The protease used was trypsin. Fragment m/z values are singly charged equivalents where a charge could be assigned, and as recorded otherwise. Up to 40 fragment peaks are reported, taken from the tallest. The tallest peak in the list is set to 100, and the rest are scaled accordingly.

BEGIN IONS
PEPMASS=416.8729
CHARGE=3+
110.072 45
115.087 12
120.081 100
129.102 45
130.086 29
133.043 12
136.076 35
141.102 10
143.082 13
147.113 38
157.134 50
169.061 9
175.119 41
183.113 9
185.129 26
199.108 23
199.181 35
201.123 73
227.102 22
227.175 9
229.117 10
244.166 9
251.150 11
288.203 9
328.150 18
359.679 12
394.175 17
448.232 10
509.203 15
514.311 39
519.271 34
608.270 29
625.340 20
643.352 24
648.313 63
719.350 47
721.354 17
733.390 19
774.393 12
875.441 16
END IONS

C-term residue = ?
Lysine (K)

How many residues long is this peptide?
11 residues.

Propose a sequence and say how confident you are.
FPETMEGGRPK, 0.99

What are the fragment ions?
y1 147.113
y2 244.166
y5 514.311
y6 643.352
y7 774.393
y8 875.441
y1-H2O 129.102
y1-NH3 130.086
y6-H2O 625.340
internal PET 328.150
F immonium 120.081